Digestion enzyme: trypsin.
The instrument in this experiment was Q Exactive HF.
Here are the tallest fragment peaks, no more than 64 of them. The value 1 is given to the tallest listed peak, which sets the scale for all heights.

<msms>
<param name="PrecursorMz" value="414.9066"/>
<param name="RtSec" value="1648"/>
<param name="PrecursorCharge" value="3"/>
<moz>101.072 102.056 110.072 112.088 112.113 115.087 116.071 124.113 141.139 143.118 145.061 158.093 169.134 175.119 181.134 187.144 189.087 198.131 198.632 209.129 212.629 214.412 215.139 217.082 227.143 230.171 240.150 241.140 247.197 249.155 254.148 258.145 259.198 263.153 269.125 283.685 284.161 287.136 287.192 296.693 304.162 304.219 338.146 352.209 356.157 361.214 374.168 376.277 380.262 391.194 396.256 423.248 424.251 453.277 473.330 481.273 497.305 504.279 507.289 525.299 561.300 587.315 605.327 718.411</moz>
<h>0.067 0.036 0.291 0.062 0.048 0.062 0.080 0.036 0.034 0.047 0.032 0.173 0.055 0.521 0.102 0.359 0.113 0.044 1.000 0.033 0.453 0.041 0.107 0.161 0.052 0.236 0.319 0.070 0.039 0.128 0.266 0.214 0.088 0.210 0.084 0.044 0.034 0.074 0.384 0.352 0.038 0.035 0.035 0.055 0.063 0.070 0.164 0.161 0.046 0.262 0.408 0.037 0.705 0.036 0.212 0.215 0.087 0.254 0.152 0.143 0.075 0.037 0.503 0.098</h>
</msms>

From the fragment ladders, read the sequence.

Precursor m/z 414.9066, charge 3+, neutral mass 1241.698 Da.

y ladder as read from the C-terminus, with water plus a proton (19.018) as the base:
y1 175.119: +156.101 = R
y2 304.162: +129.043 = E
y3 391.194: +87.032 = S
y4 504.279: +113.085 = L/I
y5 605.327: +101.048 = T
y6 718.411: +113.084 = L/I
From the final y ion to the full peptide (MH+): 524.29 = a stretch of undetermined residues

b ions read from the N-terminal end; the starting point is a proton (1.007):
b1 287.192: +286.185 = G with the terminal +229.16
b2 424.251: +137.059 = H
b3 525.299: +101.048 = T

The spectrum matches [TMT6plex]-GHTLTLSER, whose calculated mass is 1241.693 Da. Note that the steps do not separate L from I.

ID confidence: very high
Assignments: 102.056 -> immonium E; 110.072 -> immonium H; 112.088 -> immonium R-NH3; 158.093 -> y1-NH3; 175.119 -> y1; 187.144 -> internal TL-CO; 189.087 -> internal SE-CO; 212.629 -> b2++; 215.139 -> internal TL; 217.082 -> internal SE; 230.171 -> cleaved tag; 254.148 -> b3-H2O++; 259.198 -> a1; 263.153 -> b3++; 287.136 -> y2-NH3; 287.192 -> b1; 304.162 -> y2; 361.214 -> b5-H2O++; 374.168 -> y3-NH3; 391.194 -> y3; 396.256 -> a2; 424.251 -> b2; 497.305 -> a3; 504.279 -> y4; 507.289 -> b3-H2O; 525.299 -> b3; 587.315 -> y5-H2O; 605.327 -> y5; 718.411 -> y6